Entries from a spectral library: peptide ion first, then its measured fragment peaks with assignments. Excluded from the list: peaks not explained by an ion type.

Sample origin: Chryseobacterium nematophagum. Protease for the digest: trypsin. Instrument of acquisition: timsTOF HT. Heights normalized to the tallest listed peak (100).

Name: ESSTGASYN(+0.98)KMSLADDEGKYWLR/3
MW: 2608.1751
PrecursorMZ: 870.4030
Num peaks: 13
637.346 1 y4
822.457 2 y6
951.504 1 y7
1066.533 2 y8
1181.558 1 y9
1252.592 1 y10
2076.971 3 y17
2148.002 2 y18
2205.036 4 y19
2306.081 3 y20
2393.107 5 y21
2480.145 2 y22
2609.190 100 precursor
Assignment confidence: 85%

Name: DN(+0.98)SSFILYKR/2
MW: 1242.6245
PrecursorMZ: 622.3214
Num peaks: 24
231.061 3 b2
286.186 3 y2-NH3
290.096 3 a3
300.083 6 b3-H2O
303.213 5 y2
318.093 3 b3
387.113 13 b4-H2O
405.131 4 b4
449.251 3 y3-NH3
466.277 30 y3
524.198 4 a5
534.182 12 b5-H2O
552.197 9 b5
579.362 84 y4
647.257 4 b6-H2O
665.273 4 b6
692.446 78 y5
839.515 56 y6
908.536 3 y7-H2O
926.546 45 y7
995.569 4 y8-H2O
1013.582 46 y8
1128.612 11 y9
1243.634 100 precursor
Assignment confidence: 98%

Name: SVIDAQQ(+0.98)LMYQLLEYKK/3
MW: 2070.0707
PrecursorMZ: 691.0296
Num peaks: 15
415.221 3 b4
438.272 7 y3
567.316 11 y4
793.484 7 y6
828.939 9 y13++
877.948 2 y14-NH3++
921.540 6 y7
1084.606 16 y8
1215.652 6 y9
1457.771 2 y11
1568.818 10 y12-NH3
1585.817 14 y12
1771.895 66 y14
1866.970 6 y15-H2O
1884.982 100 y15
Assignment confidence: 90%

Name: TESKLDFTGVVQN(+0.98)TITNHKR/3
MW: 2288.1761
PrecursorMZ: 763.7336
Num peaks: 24
541.295 1 b5-H2O
554.317 3 y4
597.821 1 y10-NH3++
655.368 4 y5
674.335 2 b6
684.376 2 y12++
734.892 2 y13++
758.071 3 precursor-NH3+++
768.441 3 y6
821.397 1 b7
865.942 3 y15++
869.496 3 y7
961.462 2 b9-H2O
984.517 5 y8
1078.544 3 b10
1112.583 2 y9
1211.652 3 y10
1310.700 2 y11
1730.891 3 y15
1843.956 3 y16
1972.082 4 y17
2059.108 13 y18
2115.078 2 b19
2289.194 100 precursor
Assignment confidence: 90%
Lower-ranked matches: TESKLDFTGVVQ(+0.98)NTITNHKR (5%)